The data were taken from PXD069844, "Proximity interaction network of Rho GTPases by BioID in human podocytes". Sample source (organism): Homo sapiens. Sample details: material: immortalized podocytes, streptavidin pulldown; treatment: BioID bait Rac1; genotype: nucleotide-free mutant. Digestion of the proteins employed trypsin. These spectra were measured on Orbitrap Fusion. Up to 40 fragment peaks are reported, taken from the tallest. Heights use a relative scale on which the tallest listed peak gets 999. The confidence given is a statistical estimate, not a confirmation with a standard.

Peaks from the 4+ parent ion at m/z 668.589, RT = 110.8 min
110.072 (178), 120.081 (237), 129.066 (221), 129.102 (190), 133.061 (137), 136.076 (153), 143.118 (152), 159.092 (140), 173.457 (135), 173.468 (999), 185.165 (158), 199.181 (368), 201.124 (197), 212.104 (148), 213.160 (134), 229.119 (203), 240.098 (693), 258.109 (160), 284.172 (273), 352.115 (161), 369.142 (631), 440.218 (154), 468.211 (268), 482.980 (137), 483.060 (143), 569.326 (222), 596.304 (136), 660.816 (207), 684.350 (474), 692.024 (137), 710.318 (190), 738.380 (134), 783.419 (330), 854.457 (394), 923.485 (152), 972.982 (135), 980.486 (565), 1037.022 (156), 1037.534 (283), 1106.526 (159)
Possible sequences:
  EQEVLIDEQLHSPEGLAVDWVHK (highly likely)
Elemental formula: C119H183N31O39
Monoisotopic mass: 2670.3289 Da
Intensity explained: 53%
Bonds covered: 8 of 22
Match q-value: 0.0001
Protein: Low-density lipoprotein receptor-related protein 8 (LRP8, Q14114)
Precursor neutral mass: 2670.327 Da
Peak identities: immonium H at 110.072 | y_1-18 at 129.102 | immonium W at 159.092 | int. VL-28 at 185.165 | int. EV-28 at 201.124 | int. VL at 213.160 | int. EV at 229.119 | b_2-18 at 240.098 | b_2 at 258.109 | y_2 at 284.172 | b_3-18 at 369.142 | b_4-18 at 468.211 | y_4 at 569.326 | y_5 at 684.350 | y_6 at 783.419 | y_7 at 854.457 | y_17^2 at 980.486 | y_18^2 at 1037.022